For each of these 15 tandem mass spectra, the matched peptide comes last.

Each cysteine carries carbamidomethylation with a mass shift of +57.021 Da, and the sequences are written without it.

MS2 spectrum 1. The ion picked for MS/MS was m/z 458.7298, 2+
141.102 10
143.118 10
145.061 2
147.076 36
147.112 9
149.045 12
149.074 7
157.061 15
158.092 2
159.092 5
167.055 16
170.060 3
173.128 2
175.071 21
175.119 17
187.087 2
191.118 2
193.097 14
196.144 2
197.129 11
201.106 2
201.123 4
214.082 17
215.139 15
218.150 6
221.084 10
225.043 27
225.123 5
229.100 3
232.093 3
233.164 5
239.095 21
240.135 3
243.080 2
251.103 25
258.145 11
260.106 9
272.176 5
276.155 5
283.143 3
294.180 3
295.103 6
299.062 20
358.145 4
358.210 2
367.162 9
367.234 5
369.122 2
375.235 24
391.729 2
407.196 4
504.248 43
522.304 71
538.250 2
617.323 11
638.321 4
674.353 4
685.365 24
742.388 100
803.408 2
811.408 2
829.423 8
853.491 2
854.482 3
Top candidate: SSGYFSLR [very high]
What each peak is:
742.39: y6
522.30: y4
147.08: a2
375.24: y3
685.37: y5
175.07: b2
214.08: b3-H2O
175.12: y1
157.06: b2-H2O
829.42: y7
201.12: int SL
232.09: b3
173.13: int SL-CO
358.21: y3-NH3
158.09: y1-NH3
811.41: y7-H2O
145.06: int SG

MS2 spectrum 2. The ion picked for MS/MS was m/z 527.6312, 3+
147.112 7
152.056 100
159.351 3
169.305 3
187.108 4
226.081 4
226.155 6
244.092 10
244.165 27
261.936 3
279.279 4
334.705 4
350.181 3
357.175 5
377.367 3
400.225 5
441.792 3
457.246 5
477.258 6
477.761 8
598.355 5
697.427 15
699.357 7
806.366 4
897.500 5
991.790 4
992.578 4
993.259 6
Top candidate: HRYEILTPDVIPK [high]
What each peak is:
244.17: y2
699.36: b5
147.11: y1
226.16: y2-H2O
457.25: b7 2+
334.71: y6 2+
350.18: b5 2+

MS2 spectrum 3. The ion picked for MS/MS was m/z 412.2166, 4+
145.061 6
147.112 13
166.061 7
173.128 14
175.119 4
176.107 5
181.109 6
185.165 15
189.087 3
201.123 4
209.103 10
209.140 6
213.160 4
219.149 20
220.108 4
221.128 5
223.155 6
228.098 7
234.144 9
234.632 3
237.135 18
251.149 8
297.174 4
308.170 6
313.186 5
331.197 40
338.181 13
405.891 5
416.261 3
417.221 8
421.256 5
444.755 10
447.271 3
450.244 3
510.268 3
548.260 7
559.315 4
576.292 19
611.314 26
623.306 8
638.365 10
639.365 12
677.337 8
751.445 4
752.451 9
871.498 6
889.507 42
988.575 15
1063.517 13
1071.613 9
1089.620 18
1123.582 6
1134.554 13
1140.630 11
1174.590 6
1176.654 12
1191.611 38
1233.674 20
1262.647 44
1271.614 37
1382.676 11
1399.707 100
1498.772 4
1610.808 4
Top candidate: FVHAPRDEVERYK [high]
What each peak is:
1399.71: y11
1262.65: y10
1191.61: y9
219.15: a2
147.11: y1
1382.68: y11-NH3
1174.59: y9-NH3
308.17: int VHA
1498.77: y12

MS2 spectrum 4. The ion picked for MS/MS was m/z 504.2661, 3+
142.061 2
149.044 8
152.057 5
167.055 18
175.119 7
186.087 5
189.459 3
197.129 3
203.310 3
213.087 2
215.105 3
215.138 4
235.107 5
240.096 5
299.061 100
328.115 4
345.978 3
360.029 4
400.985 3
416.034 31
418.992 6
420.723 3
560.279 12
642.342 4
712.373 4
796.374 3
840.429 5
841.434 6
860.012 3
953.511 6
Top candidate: VDETLIQAESHLR [high]
What each peak is:
175.12: y1
953.51: y8
840.43: y7
712.37: y6
215.11: b2
420.72: y7 2+

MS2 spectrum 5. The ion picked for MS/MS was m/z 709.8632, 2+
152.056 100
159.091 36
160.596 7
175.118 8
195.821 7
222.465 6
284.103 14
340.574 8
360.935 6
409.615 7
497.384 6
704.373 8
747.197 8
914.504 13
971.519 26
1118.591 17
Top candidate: WNFGPISSINQR [high]
What each peak is:
159.09: imm. W
971.52: y9
1118.59: y10
284.10: b2-NH3
914.50: y8
704.37: y6
175.12: y1

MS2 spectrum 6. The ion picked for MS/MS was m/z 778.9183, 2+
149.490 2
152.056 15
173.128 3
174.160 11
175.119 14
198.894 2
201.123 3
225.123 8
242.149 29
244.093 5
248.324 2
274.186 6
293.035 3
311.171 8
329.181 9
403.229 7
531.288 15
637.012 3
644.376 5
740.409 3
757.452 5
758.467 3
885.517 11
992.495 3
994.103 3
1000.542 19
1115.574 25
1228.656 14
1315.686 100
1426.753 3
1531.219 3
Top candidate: IQSLSLSKNYFEK [high]
What each peak is:
1315.69: y11
242.15: b2
1115.57: y9
1228.66: y10
329.18: b3
225.12: b2-NH3
311.17: b3-H2O
201.12: int SL
173.13: int SL-CO

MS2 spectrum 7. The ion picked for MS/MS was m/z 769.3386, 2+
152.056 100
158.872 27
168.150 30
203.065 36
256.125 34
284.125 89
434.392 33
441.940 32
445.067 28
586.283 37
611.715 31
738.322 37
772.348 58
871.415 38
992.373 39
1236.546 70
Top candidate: DSVSDYVADYFEK [high]
What each peak is:
284.13: b3-H2O
1236.55: y10
772.35: y6
871.42: y7
586.28: y4
203.07: b2

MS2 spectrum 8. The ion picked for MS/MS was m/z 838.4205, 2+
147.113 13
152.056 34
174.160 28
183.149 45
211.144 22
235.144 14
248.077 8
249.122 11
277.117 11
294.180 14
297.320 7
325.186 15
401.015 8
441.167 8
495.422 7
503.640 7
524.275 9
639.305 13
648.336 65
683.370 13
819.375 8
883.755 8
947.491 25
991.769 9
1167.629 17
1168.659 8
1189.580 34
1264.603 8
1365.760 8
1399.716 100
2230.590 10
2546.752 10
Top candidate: EFPLNQADIPQEFK [high]
What each peak is:
1399.72: y12
648.34: y5
183.15: int PL-CO
1189.58: y10
947.49: y8
211.14: int PL
325.19: int PLN
294.18: y2
147.11: y1
639.31: int PLNQAD
277.12: b2
249.12: a2

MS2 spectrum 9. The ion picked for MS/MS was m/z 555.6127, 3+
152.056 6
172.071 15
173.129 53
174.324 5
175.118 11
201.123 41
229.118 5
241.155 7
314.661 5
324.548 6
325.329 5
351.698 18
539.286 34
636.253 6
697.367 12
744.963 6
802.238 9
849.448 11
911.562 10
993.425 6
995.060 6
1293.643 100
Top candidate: GNTVTDFLDIERER [high]
What each peak is:
1293.64: y10
173.13: int TV-CO
201.12: int TV
539.29: y8 2+
351.70: y5 2+
172.07: b2
175.12: y1
229.12: int LD

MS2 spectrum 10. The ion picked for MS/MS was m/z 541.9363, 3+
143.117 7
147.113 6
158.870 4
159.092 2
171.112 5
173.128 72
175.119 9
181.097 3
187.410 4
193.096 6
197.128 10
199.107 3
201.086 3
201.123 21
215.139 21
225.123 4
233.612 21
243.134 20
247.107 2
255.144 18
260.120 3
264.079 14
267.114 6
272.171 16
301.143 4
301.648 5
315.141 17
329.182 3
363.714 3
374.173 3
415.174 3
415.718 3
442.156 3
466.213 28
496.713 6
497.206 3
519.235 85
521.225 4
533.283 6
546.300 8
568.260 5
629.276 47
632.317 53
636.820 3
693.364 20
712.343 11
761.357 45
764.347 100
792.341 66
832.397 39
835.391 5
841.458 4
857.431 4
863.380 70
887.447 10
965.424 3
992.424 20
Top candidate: TVLEMYGHFSGINR [high]
What each peak is:
173.13: a2
201.12: b2
693.36: y6
712.34: y12 2+
887.45: y8
175.12: y1
546.30: y5
415.72: y7 2+

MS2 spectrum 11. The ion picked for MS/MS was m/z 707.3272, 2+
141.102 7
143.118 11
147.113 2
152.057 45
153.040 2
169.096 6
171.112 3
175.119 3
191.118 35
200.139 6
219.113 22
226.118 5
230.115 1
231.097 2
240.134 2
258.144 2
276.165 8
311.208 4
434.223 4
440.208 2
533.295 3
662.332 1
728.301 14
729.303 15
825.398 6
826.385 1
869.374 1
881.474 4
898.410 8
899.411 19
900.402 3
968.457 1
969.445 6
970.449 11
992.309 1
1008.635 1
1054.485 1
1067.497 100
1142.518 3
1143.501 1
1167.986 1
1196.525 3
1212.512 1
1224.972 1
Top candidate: AFEPAGICYETR [very high]
What each peak is:
191.12: a2
219.11: b2
728.30: y5
898.41: y7
276.17: y2
969.45: y8
226.12: int PAG
175.12: y1

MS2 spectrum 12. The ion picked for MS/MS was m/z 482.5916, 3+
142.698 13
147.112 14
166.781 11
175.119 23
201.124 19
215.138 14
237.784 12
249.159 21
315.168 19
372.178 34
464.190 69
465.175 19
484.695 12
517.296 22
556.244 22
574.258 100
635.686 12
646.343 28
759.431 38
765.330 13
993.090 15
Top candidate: RTDNSILEEIQK [high]
What each peak is:
574.26: b5
759.43: y6
372.18: int LEE
646.34: y5
517.30: y4
556.24: b5-H2O
315.17: int NSI
201.12: int SI
147.11: y1

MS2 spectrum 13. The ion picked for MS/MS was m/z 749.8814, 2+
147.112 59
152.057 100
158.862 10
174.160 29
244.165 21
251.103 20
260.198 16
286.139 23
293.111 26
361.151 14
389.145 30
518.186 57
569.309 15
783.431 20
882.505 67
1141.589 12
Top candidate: [-17.0265]-QNYEVVTIHGDLK [very high]
What each peak is:
882.51: y8
147.11: y1
518.19: b4
389.15: b3
293.11: int YE
286.14: int GDL
783.43: y7
260.20: y2
569.31: y5
361.15: a3

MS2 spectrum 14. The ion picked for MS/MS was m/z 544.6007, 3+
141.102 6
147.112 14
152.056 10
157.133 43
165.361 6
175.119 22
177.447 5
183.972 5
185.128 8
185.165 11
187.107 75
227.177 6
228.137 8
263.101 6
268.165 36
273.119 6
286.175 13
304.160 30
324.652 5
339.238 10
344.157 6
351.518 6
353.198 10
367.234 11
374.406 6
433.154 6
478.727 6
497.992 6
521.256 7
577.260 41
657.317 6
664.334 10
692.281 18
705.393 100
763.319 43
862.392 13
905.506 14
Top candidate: DVSNAAVIVADSADER [high]
What each peak is:
187.11: a2
763.32: y7
577.26: y5
304.16: y2
175.12: y1
692.28: y6
862.39: y8
657.32: b7
273.12: int SNA
344.16: int SNAA

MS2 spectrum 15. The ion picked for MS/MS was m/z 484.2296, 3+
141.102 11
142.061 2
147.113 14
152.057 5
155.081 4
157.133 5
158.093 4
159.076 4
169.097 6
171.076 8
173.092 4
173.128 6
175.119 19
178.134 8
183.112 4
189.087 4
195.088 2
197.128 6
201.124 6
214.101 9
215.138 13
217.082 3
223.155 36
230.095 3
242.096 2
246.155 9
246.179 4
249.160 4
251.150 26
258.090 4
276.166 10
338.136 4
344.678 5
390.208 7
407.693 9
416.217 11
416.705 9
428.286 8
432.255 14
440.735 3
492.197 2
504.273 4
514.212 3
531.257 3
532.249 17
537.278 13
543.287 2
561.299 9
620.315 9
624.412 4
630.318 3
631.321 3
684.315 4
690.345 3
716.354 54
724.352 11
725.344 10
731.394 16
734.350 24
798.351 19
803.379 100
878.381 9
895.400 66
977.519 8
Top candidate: TDPCPHLVDSPGR [high]
What each peak is:
175.12: y1
977.52: y9
189.09: a2
158.09: y1-NH3
630.32: y6
217.08: b2
440.74: y8 2+
531.26: y5

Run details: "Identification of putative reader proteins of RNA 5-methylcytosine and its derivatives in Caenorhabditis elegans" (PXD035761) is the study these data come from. Species: Caenorhabditis elegans. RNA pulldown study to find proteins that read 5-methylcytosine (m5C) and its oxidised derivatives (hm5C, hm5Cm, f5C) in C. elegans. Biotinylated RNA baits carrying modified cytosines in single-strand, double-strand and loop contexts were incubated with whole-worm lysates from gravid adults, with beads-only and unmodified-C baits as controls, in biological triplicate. The digest was prepared with trypsin. Acquired on Q Exactive. Multiply charged fragments may be listed at their singly charged m/z, since the data were charge-deconvoluted.